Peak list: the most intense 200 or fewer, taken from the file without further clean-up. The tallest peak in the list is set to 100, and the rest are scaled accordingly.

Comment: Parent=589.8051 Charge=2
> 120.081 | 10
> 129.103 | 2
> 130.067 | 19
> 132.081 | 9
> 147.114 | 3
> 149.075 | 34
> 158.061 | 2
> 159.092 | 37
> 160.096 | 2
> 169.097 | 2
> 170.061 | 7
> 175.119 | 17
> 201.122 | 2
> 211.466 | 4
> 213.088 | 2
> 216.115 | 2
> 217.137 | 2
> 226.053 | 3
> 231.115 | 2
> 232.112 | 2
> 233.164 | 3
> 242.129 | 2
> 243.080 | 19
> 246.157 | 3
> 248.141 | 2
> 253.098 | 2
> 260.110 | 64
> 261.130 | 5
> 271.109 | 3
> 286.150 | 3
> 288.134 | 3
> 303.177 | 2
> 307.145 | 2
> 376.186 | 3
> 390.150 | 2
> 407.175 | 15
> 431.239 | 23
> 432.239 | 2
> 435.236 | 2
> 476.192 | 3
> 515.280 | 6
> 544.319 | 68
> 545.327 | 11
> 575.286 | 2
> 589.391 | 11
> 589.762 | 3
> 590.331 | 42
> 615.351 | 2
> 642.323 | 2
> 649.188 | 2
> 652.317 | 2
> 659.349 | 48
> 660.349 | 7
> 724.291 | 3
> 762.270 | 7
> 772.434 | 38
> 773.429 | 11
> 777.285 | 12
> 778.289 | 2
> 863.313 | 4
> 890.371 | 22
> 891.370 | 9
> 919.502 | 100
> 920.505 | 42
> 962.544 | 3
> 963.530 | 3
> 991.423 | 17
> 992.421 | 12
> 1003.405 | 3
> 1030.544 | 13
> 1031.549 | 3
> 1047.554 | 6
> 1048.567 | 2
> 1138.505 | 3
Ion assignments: y1 +R at 175.12 | y2 +Q at 303.18 | y4 +GA at 431.24 | y5 +L at 544.32 | y6 +D at 659.35 | y7 +I at 772.43 | y8 +F at 919.50 | y9 +Q at 1047.55 | b2 +MQ at 260.11 | b3 +F at 407.18 | y2-NH3 at 286.15 | y6-NH3 at 642.32 | y9-NH3 at 1030.54 | y9-H2O²⁺ at 515.28 | b2-NH3 at 243.08 | b3-NH3 at 390.15 | a2 at 232.11 | internal-FID at 376.19 | F immonium at 120.08 | y4 iso1 at 432.24 | y5 iso1 at 545.33 | y6 iso1 at 660.35 | y8 iso1 at 920.51 | y9-NH3 iso1 at 1031.55
Putative peptide: MQFIDLGAQR (firm, 99%)
Modifications: none | Calculated monoisotopic mass: 1177.5914 Da | Precursor mass error: +3.6 ppm | Matched intensity: 60% | Bond coverage: 8 of 9 | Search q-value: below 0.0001 | From protein: DegT/DnrJ/EryC1/StrS family protein (BruAb1_1588, Q57BS1) | Location: 1-10 | Protein's organism: Brucella abortus | Neutral mass: 1177.596 Da

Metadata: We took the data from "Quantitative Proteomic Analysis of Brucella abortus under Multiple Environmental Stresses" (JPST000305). Species of origin: Brucella abortus. Conditions of this sample: strain: 104-M; material: cells. Protein cleavage by trypsin. Measured on Q Exactive.